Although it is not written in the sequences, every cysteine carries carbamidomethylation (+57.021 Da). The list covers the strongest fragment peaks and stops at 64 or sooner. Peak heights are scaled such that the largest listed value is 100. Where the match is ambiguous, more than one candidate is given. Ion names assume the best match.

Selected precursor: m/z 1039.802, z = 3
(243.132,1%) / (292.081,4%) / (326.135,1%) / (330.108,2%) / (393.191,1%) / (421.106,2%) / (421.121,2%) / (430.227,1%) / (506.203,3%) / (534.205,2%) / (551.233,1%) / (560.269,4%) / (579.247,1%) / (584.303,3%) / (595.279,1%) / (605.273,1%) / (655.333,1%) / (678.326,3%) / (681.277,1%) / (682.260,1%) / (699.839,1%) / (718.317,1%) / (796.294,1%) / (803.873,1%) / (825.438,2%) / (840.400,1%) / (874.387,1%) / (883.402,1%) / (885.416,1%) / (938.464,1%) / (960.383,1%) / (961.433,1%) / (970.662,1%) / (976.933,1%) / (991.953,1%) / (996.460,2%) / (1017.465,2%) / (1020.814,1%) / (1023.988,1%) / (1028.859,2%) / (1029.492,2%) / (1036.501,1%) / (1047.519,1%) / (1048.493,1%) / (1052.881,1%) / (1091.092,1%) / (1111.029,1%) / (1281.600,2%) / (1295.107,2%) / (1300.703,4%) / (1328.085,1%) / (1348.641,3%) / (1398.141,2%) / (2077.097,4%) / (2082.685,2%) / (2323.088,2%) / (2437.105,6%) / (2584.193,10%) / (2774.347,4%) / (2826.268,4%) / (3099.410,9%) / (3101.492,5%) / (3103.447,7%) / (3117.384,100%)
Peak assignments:
m/z 393.191: y(3)
m/z 579.247: y(5)
m/z 678.326: y(6)
m/z 718.317: y(13)^2+
m/z 883.402: y(16)^2+
m/z 1111.029: y(20)^2+
m/z 2437.105: y(22)
m/z 2584.193: y(23)
m/z 2826.268: y(25)
m/z 292.081: b(2)
m/z 421.121: b(3)
m/z 534.205: b(4)
m/z 681.277: b(5)
m/z 796.294: b(6)
m/z 1017.465: y(9)-H2O
m/z 595.279: y(11)-H2O^2+
m/z 874.387: y(16)-H2O^2+
m/z 3117.384: parent
Likeliest peptide: MCELFDTELNVSDKPMTADELVDAMSR
Probability: 0.90
Mods: only the fixed ones; Calculated monoisotopic mass: 3116.3811 Da; Matched intensity: 60%; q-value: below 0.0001; Protein match: Gluconate 2-dehydrogenase/glyoxylate reductase/hydroxypyruvate reductase (CCNA_03838, A0A0H3CE75); Position in protein: 22-48; Organism: Caulobacter vibrioides; Stretches of unproven order: M1-C2, E8-V11, S12-K14, P15-L21, D23-A24, M25-R27

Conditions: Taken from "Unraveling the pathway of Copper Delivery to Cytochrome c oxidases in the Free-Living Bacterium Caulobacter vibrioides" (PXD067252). Source species: Caulobacter vibrioides NA1000. Sample conditions: strain: NA1000; material: whole cells. Protease for the digest: trypsin. The instrument in this experiment was timsTOF Pro.